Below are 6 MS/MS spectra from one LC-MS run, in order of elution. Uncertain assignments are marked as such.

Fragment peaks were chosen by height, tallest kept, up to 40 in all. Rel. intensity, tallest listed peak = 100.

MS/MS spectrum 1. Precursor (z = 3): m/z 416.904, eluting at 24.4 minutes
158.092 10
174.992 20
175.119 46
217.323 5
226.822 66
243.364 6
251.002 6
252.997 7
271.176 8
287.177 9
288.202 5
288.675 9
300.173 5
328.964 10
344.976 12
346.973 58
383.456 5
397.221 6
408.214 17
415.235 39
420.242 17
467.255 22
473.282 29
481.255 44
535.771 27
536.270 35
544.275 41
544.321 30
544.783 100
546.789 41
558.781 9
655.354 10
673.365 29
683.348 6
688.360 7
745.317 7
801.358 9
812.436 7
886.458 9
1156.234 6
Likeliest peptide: (+304.21)-DREAGQIR
Conf.: 0.98
Formula: C45[13C]7H90N16[15N]2O17
Calculated mass: 1247.6907 Da
Backbone bonds with an ion: 6 of 7
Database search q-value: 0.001
Measured neutral mass: 1247.690 Da
Order not fixed by the main ion series: G5-Q6
Fragment annotation: 158.092: y_1-NH3; 175.119: y_1; 271.176: y_2-NH3; 288.202: y_2; 288.675: b_2++; 415.235: y_7++; 420.242: b_1; 473.282: y_4; 481.255: b_6++; 544.321: y_5; 655.354: y_6-H2O; 673.365: y_6; 688.360: b_3-NH3; 812.436: y_7-NH3

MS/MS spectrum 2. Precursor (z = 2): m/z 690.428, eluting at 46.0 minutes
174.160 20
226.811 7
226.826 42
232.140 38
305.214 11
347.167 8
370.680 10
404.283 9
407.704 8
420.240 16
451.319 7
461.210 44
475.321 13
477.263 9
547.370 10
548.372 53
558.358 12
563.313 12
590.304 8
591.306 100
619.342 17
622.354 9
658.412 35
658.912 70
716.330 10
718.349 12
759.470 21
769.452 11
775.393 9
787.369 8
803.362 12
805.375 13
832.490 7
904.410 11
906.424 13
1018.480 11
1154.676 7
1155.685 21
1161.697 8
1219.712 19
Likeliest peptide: unassigned
Measured neutral mass: 1378.841 Da

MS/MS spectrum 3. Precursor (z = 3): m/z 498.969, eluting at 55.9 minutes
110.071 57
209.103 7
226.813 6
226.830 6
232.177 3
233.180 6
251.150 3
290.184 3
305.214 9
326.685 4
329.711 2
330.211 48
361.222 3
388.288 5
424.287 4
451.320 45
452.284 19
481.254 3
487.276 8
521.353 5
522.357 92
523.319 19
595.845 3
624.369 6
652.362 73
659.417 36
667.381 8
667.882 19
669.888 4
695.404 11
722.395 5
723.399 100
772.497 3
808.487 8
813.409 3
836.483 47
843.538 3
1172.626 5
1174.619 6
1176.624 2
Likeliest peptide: (+304.21)-FAEAIHAK(+304.21)
Conf.: 0.99
Formula: C57[13C]14H113N13[15N]4O17
Calculated mass: 1493.8851 Da
Backbone bonds with an ion: 7 of 7
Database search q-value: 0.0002
Measured neutral mass: 1493.885 Da
Order not fixed by the main ion series: none
Fragment annotation: 110.071: H immonium; 209.103: int. HA; 251.150: int. IH; 305.214: tag ion; 330.211: y_3++; 424.287: a_1; 451.320: y_1; 452.284: b_1; 487.276: b_6++; 522.357: y_2; 523.319: b_2; 624.369: a_3; 652.362: b_3; 659.417: y_3; 695.404: a_4; 723.399: b_4; 772.497: y_4; 808.487: a_5; 836.483: b_5; 843.538: y_5

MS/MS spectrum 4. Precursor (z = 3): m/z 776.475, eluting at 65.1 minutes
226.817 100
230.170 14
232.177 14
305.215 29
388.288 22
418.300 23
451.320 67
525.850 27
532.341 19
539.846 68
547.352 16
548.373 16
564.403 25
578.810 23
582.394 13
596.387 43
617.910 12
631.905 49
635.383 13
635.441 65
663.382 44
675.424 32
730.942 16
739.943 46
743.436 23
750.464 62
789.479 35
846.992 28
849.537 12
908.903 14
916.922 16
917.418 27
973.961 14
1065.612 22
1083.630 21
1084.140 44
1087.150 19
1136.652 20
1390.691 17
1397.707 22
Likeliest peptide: (+304.21)-LK(+304.21)VSNGQLEDALK(+304.21)
Conf.: 0.85
Formula: C85[13C]21H182N20[15N]6O30
Calculated mass: 2326.4042 Da
Backbone bonds with an ion: 5 of 12
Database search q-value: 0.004
Measured neutral mass: 2326.403 Da
Order not fixed by the main ion series: K2-E9
Fragment annotation: 305.215: tag ion; 418.300: b_1; 451.320: y_1; 564.403: y_2; 635.441: y_3; 750.464: y_4; 789.479: b_9++; 846.992: b_10++

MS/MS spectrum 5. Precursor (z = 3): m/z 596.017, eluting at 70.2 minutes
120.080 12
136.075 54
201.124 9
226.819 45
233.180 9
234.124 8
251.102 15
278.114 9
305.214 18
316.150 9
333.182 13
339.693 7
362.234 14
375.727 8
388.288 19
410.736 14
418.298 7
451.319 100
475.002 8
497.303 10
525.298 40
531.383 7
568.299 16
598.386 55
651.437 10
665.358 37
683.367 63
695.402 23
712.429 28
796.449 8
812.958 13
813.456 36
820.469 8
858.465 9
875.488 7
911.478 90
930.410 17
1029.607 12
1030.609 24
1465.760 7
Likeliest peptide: (+304.21)-RLMDSIDSLK(+304.21)
Conf.: 0.40
Measured neutral mass: 1785.029 Da
Fragment annotation: 305.214: tag ion; 410.736: b_4++; 451.319: y_1; 568.299: b_7++; 651.437: y_3; 820.469: b_4

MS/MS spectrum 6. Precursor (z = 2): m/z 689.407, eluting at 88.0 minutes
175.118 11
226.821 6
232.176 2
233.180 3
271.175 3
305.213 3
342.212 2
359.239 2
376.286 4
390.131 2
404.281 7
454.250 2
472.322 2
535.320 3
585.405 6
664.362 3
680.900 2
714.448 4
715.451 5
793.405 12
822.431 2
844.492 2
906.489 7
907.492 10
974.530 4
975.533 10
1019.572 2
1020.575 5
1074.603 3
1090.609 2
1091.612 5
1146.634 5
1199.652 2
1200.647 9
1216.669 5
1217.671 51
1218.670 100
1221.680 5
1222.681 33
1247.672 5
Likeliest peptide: (+304.21)-VMEEILALR
Conf.: 0.99
Formula: C55[13C]7H109N13[15N]2O17S
Calculated mass: 1376.8022 Da
Backbone bonds with an ion: 8 of 8
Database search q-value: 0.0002
Measured neutral mass: 1376.799 Da
Order not fixed by the main ion series: none
Fragment annotation: 175.118: y_1; 271.175: y_2-NH3; 305.213: tag ion; 342.212: y_3-NH3; 359.239: y_3; 376.286: a_1; 390.131: int. MEE; 404.281: b_1; 472.322: y_4; 535.320: b_2; 585.405: y_5; 664.362: b_3; 714.448: y_6; 793.405: b_4; 906.489: b_5; 974.530: y_8; 1019.572: b_6; 1090.609: b_7

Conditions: Proteins were cut into peptides with trypsin. The spectra were recorded on Orbitrap Fusion Lumos.